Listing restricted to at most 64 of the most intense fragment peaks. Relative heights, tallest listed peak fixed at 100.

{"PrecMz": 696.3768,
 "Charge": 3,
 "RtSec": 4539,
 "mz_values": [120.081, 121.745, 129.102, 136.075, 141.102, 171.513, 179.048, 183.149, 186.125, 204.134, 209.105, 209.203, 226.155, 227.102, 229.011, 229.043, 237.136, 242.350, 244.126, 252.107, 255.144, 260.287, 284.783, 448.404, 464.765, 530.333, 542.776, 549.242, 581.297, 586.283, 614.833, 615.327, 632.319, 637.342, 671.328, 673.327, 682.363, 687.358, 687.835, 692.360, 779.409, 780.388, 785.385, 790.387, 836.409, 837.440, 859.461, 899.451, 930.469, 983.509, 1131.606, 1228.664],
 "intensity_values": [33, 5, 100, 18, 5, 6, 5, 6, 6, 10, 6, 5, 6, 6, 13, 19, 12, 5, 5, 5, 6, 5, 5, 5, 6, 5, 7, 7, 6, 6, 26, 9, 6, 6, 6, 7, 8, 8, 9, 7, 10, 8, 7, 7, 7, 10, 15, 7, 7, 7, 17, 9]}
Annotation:
204.134 y2
530.333 y5
1131.606 y10
1228.664 y11
614.833 y11^2
837.440 y15^2
930.469 y17^2
859.461 b8
779.409 b14^2
836.409 b15^2
129.102 y1-18
186.125 y2-18
687.358 y12-18^2
120.081 imm F
136.075 imm Y
Proposed sequence: KVGEPKGYPPEDIFNLVGK
Confidence: 90%
Formula: C97H151N23O28; Mass error: -0.6 ppm; Explained intensity: 52%; Cleavages seen: 7 of 18; Taxon: Homo sapiens; Precursor neutral mass: 2086.109 Da; Residues the ladder does not order: K1-V2, G3-E4, P5-Y8, P10-F14, L16-V17, G18-K19

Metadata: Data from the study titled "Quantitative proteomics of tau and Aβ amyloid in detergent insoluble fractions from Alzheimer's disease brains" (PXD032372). Species sampled: Homo sapiens. Peptides were generated by digestion with Lys-N. Instrument: Orbitrap Eclipse, HCD.